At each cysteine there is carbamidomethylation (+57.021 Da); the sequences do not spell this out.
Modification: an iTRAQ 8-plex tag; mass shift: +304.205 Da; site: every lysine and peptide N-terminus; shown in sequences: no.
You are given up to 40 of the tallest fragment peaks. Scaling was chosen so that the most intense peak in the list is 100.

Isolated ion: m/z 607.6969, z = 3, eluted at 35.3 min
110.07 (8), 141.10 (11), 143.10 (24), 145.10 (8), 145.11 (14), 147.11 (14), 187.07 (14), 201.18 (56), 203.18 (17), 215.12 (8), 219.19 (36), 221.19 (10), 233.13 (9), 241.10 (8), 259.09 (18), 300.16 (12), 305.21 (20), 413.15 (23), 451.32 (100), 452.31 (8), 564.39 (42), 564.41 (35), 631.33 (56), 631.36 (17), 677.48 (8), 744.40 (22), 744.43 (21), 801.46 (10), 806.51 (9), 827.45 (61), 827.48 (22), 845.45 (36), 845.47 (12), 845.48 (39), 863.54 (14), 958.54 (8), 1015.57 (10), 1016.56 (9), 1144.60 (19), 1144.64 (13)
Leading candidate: PGGDLTIGELLK
Confidence in the match: 0.99
Mass error: -9.9 ppm
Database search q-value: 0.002
Neutral mass: 1820.069 Da
Residues whose order the peaks leave open: P1-D4, L5-T6
Peaks accounted for: 451.32 [y1+], 564.41 [y2+], 677.48 [y3+], 863.54 [y5+], 631.33 [b4+], 845.47 [b6+], 958.54 [b7+], 1015.57 [b8+], 1144.60 [b9+], 827.45 [b6-H2O+], 300.16 [int(IGE)]

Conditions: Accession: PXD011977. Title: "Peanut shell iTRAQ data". In terms of species, the sample is from Arachis hypogaea. Conditions of this sample: run type: fraction series; material: shell; extract: high-pH reversed-phase peptide fraction; itraq channels: mixed treatment conditions. Enzymatic digestion was performed using trypsin. Data were collected on TripleTOF 5600.